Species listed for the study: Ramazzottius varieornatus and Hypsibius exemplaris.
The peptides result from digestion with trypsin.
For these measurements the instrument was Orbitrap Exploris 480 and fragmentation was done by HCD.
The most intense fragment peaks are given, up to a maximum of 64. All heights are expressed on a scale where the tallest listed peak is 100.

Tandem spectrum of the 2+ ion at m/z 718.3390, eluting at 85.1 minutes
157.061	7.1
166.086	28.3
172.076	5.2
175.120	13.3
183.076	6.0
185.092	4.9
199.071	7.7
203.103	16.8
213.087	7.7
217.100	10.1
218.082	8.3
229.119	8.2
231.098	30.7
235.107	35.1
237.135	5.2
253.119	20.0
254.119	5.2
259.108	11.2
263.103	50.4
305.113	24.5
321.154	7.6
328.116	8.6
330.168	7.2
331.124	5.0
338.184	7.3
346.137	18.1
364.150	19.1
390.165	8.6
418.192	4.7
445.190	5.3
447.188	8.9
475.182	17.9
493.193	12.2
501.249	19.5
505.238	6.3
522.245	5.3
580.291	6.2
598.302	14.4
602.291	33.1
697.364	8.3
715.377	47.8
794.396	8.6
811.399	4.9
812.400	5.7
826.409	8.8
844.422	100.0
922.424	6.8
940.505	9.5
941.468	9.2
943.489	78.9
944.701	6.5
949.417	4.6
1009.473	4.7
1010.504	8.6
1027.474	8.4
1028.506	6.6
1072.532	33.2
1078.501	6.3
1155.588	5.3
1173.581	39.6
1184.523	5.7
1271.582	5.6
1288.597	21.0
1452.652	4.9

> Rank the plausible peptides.
1. FDTEVELTYYR | 0.99

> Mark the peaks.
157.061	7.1 [unassigned]
166.086	28.3 [unassigned]
172.076	5.2 [unassigned]
175.120	13.3 [y1]
183.076	6.0 [unassigned]
185.092	4.9 [unassigned]
199.071	7.7 [unassigned]
203.103	16.8 [internal-TE-CO]
213.087	7.7 [internal-TE-H2O]
217.100	10.1 [unassigned]
218.082	8.3 [unassigned]
229.119	8.2 [internal-EV]
231.098	30.7 [internal-TE]
235.107	35.1 [a2]
237.135	5.2 [unassigned]
253.119	20.0 [unassigned]
254.119	5.2 [unassigned]
259.108	11.2 [unassigned]
263.103	50.4 [b2]
305.113	24.5 [unassigned]
321.154	7.6 [y2-NH3]
328.116	8.6 [unassigned]
330.168	7.2 [internal-TEV]
331.124	5.0 [unassigned]
338.184	7.3 [y2]
346.137	18.1 [b3-H2O]
364.150	19.1 [b3]
390.165	8.6 [unassigned]
418.192	4.7 [unassigned]
445.190	5.3 [internal-DTEV]
447.188	8.9 [unassigned]
475.182	17.9 [b4-H2O]
493.193	12.2 [b4]
501.249	19.5 [y3]
505.238	6.3 [unassigned]
522.245	5.3 [unassigned]
580.291	6.2 [unassigned]
598.302	14.4 [unassigned]
602.291	33.1 [y4]
697.364	8.3 [y5-H2O]
715.377	47.8 [y5]
794.396	8.6 [unassigned]
811.399	4.9 [unassigned]
812.400	5.7 [unassigned]
826.409	8.8 [y6-H2O]
844.422	100.0 [y6]
922.424	6.8 [unassigned]
940.505	9.5 [unassigned]
941.468	9.2 [unassigned]
943.489	78.9 [y7]
944.701	6.5 [unassigned]
949.417	4.6 [unassigned]
1009.473	4.7 [unassigned]
1010.504	8.6 [unassigned]
1027.474	8.4 [unassigned]
1028.506	6.6 [unassigned]
1072.532	33.2 [y8]
1078.501	6.3 [unassigned]
1155.588	5.3 [unassigned]
1173.581	39.6 [y9]
1184.523	5.7 [unassigned]
1271.582	5.6 [y10-NH3]
1288.597	21.0 [y10]
1452.652	4.9 [unassigned]

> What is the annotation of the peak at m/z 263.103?
The peak at m/z 263.103 comes from b2, that is, the first 2 residues (FD), charge 1+.

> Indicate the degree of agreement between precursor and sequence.
The theoretical m/z is 718.3406, which gives an error of -2.3 ppm.

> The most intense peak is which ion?
The signal at m/z 844.422 corresponds to y6, namely the last 6 residues (ELTYYR), charge 1+.

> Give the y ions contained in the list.
y1, y2, y3, y4, y5, y6, y7, y8, y9 and y10.